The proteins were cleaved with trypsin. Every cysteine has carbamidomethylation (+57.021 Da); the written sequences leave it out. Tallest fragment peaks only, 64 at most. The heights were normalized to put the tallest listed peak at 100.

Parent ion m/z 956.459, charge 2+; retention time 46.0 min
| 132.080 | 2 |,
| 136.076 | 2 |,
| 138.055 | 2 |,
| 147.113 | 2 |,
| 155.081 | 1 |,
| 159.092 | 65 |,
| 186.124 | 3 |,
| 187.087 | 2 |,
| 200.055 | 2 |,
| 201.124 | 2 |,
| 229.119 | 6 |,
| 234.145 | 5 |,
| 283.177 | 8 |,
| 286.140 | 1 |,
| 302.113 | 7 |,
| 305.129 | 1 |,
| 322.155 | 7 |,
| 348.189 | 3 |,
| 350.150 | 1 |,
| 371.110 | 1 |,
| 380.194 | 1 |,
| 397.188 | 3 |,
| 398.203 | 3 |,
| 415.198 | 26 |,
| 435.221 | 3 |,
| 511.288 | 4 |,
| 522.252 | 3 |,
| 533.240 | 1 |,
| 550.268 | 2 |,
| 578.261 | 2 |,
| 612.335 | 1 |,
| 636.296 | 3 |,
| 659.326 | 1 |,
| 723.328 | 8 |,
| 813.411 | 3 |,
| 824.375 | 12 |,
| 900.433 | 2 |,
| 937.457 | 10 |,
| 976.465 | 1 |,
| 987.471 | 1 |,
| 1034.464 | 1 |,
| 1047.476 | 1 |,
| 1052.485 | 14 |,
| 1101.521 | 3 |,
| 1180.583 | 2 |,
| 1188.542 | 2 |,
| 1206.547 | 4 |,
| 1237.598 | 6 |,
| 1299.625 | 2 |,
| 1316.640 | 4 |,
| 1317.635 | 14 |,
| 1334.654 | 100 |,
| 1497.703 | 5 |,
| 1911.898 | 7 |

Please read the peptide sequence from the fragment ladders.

The uncharged mass of the precursor at m/z 956.459 (2+) is 1910.903 Da.

y series, reading in from the C-terminus, initial value water plus a proton (19.018):
y1 147.113: +128.095 = K
y2 234.145: +87.032 = S
y3 348.189: +114.044 = N
y4 435.221: +87.032 = S
y5 522.252: +87.031 = S
y6 636.296: +114.044 = N
y7 723.328: +87.032 = S
y8 824.375: +101.047 = T
y9 937.457: +113.082 = L/I
y10 1052.485: +115.028 = D
y11 1180.583: +128.098 = K
y12 1237.598: +57.015 = G
y13 1334.654: +97.056 = P
Subtracting the last y ion from MH+: 577.26 = an open gap

Here is the b series, read from the N-terminus and starting from a proton (1.007):
b2 229.119: +228.112 = a gap that fits D + L/I, or E + V, or M + P (order open)
b3 415.198: +186.079 = W
b4 578.261: +163.063 = Y

What the steps support is [228.112]WYPGKDLTSNSSNSK; they leave the rest open. I and L are not distinguished.

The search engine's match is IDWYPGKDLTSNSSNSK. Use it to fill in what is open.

The gap of 228.112 is ID, calculated 228.111.
The peptide's calculated mass is 1910.901 Da.

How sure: 99%
Ions assigned: 1334.654 -> y13, 159.092 -> imm W, 415.198 -> b3, 1317.635 -> y13-NH3, 1052.485 -> y10, 824.375 -> y8, 937.457 -> y9, 723.328 -> y7, 283.177 -> internal PGK, 302.113 -> internal DW, 1911.898 -> p, 322.155 -> internal WY-CO, 1237.598 -> y12, 229.119 -> b2, 234.145 -> y2, 1316.640 -> y13-H2O, 511.288 -> internal PGKDL, 435.221 -> y4, 398.203 -> internal PGKD, 186.124 -> internal GK, 636.296 -> y6, 348.189 -> y3, 522.252 -> y5, 397.188 -> b3-H2O, 578.261 -> b4, 136.076 -> imm Y, 147.113 -> y1, 201.124 -> a2, 550.268 -> a4, 1180.583 -> y11, 612.335 -> internal PGKDLT, 350.150 -> internal WY, 155.081 -> internal PG